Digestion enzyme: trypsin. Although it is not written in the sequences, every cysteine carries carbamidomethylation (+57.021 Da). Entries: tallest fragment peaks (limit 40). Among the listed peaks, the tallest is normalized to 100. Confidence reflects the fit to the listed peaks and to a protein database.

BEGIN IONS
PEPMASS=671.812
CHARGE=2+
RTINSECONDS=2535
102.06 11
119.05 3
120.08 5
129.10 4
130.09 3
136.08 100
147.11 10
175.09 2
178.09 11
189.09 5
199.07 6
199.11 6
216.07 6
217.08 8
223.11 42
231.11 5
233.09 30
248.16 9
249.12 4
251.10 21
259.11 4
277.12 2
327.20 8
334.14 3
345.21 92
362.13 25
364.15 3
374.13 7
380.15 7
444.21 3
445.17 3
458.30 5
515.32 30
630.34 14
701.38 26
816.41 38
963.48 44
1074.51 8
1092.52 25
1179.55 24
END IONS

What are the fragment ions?
147.11 → y1
248.16 → y2
345.21 → y3
458.30 → y4
515.32 → y5
630.34 → y6
701.38 → y7
816.41 → y8
963.48 → y9
1092.52 → y10
1179.55 → y11
251.10 → b2
380.15 → b3
129.10 → y1-H2O
130.09 → y1-NH3
327.20 → y3-H2O
1074.51 → y10-H2O
233.09 → b2-H2O
362.13 → b3-H2O
223.11 → a2
189.09 → SE-CO internal
199.07 → SE-H2O internal
199.11 → PT internal
217.08 → SE internal
249.12 → EF-CO internal
259.11 → EF-H2O internal
277.12 → EF internal
334.14 → FDA internal
364.15 → SEF internal
102.06 → immonium E
120.08 → immonium F
136.08 → immonium Y

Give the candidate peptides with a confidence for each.
YSEFDADGLPTK
P(correct): 99%